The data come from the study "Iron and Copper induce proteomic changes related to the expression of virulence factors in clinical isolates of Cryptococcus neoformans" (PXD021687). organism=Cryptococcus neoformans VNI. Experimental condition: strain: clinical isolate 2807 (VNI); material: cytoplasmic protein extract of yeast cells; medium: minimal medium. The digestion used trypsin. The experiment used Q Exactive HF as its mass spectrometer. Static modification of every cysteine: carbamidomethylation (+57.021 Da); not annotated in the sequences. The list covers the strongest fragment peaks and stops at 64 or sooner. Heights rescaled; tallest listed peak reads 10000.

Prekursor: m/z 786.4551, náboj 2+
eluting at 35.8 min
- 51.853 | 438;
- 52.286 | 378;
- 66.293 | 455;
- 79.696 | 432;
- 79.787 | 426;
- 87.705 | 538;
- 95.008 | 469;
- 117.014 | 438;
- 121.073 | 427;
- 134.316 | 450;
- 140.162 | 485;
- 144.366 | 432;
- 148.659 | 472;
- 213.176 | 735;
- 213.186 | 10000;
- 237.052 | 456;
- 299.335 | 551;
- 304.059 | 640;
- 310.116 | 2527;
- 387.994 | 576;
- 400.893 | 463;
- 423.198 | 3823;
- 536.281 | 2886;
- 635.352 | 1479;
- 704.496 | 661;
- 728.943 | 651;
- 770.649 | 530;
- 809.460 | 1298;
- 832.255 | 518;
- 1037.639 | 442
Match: DGHIIVKPTVIHSR, good
Mods: none
Formula: C70H118N22O19
Monoisotopic mass: 1570.8944 Da
Precursor error: +0.8 ppm
Explained intensity: 37%
Bond coverage: 6 of 13
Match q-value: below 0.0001
Source protein: Ribosomal protein L19 (CNAG_04448, J9VSC8)
Neutral mass: 1570.896 Da
Residues whose order the peaks leave open: G2-H3, P8-R14
Ions assigned:
  809.460 y(7)
  728.943 y(13)++
  310.116 b(3)
  423.198 b(4)
  536.281 b(5)
  635.352 b(6)